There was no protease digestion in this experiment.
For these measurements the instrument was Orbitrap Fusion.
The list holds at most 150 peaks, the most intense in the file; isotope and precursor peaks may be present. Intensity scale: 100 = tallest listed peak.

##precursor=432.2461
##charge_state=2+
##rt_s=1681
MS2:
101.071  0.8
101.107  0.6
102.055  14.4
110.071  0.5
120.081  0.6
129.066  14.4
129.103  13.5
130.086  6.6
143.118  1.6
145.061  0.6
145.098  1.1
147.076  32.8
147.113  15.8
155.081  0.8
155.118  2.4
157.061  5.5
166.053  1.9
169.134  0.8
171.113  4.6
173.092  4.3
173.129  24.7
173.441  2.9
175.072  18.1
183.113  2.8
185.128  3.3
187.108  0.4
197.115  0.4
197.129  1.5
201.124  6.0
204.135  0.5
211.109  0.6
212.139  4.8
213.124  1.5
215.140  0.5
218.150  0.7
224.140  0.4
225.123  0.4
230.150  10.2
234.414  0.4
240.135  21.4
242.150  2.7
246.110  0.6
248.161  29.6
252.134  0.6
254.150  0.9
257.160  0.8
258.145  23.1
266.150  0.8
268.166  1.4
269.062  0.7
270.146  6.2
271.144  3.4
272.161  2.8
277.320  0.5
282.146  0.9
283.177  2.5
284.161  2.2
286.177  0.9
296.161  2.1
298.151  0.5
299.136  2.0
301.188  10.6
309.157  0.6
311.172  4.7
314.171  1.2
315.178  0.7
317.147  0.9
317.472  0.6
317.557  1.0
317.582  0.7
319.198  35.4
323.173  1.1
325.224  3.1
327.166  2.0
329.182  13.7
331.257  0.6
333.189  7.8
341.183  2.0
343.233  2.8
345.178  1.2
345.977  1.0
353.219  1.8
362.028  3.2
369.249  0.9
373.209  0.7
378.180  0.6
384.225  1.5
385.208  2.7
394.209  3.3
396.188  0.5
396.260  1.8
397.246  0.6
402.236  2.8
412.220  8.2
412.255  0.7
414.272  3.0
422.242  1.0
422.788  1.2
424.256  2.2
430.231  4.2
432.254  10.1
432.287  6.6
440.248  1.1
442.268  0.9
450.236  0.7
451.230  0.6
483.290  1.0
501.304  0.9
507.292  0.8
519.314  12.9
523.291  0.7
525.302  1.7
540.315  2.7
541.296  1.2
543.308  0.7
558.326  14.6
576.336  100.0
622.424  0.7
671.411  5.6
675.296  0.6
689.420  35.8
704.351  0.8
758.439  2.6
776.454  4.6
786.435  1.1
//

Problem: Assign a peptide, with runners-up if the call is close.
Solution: SSLGSIATK
Certainty: 99%

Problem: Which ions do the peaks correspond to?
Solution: 576.34 (y6); 689.42 (y7); 319.20 (y3); 147.08 (a2); 248.16 (y2); 173.13 (SL-CO internal); 258.15 (SLG internal); 240.14 (SLG-H2O internal); 175.07 (b2); 147.11 (y1); 558.33 (y6-H2O); 329.18 (GSIA internal); 129.10 (y1-H2O); 519.31 (y5); 301.19 (y3-H2O); 230.15 (y2-H2O); 130.09 (y1-NH3); 270.15 (b3-H2O); 201.12 (SL internal); 671.41 (y7-H2O); 157.06 (b2-H2O); 776.45 (y8); 171.11 (LG internal); 173.09 (AT internal); 185.13 (IA internal); 414.27 (y4-H2O); 183.11 (SL-H2O internal); 272.16 (SIA internal); 758.44 (y8-H2O); 327.17 (b4-H2O); 143.12 (LG-CO internal); 268.17 (IAT-H2O internal); 345.18 (b4); 145.10 (AT-CO internal); 254.15 (SIA-H2O internal); 501.30 (y5-H2O); 286.18 (IAT internal); 155.08 (AT-H2O internal); 373.21 (SIAT internal); 145.06 (GS internal); 101.11 (imm(K))